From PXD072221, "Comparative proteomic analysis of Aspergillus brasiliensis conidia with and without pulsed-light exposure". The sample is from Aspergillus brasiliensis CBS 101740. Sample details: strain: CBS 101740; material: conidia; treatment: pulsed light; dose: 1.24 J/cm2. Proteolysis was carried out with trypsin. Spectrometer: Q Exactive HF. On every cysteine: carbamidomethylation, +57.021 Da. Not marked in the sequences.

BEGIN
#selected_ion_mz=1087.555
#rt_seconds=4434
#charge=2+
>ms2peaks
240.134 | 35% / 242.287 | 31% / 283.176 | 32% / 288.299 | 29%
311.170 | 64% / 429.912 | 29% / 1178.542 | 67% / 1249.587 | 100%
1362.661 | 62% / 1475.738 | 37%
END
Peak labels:
1178.542 y11
1249.587 y12 +A
1362.661 y13 +L
1475.738 y14 +I
240.134 PAA internal
311.170 PAAA internal
Best candidate: AVPAAAMSILANSGQICVASSR
Conf.: weak, 60%
Other candidates: -